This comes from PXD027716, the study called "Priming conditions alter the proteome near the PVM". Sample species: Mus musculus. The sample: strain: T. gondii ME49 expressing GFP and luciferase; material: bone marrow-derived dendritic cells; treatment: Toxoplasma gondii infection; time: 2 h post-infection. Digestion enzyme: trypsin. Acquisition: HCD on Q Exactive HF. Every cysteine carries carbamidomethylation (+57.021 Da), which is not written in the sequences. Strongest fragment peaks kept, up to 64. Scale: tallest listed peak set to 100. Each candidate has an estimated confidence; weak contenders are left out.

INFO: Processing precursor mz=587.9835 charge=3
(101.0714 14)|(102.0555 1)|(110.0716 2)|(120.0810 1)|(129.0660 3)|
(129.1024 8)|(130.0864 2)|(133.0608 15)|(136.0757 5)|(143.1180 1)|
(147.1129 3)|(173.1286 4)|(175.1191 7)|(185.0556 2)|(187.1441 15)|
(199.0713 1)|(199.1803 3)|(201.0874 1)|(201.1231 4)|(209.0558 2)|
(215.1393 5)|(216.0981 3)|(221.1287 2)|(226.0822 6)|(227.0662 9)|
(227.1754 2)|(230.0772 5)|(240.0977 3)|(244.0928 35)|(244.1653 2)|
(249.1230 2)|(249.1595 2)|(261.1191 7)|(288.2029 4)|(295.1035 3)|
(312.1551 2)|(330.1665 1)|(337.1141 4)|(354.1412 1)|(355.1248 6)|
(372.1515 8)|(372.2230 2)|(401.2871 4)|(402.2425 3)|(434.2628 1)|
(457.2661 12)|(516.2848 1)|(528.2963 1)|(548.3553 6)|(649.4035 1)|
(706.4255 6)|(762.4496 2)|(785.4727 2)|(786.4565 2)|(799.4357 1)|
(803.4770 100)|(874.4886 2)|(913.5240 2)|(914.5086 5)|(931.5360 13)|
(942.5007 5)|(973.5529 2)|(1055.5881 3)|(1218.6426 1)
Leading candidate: TLESLYLGSNHISSIK, probability 90%
Modifications: none | Molecular formula: C78H128N20O26 | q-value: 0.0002 | Protein match: CD180 antigen (Cd180, Q62192) | Protein's organism: Mus musculus | Measured neutral mass: 1760.929 Da | Stretches of unproven order: T1-L2, E3-L5, G8-I12, S13-I15
Peak identities:
102.0555 → imm E
110.0716 → imm H
129.1024 → y1-H2O
130.0864 → y1-NH3
136.0757 → imm Y
147.1129 → y1
187.1441 → a2
215.1393 → b2
434.2628 → y4
528.2963 → y10²⁺
942.5007 → y9
1055.5881 → y10
1218.6426 → y11
Another precursor seems to contribute: DQQPGTFLLR (2+), giving y1 175.1191, b2 244.0928, y2 288.2029, b3 372.1515, y3 401.2871, y4 548.3553, y5 649.4035, y6 706.4255, y7 803.4770, y8 931.5360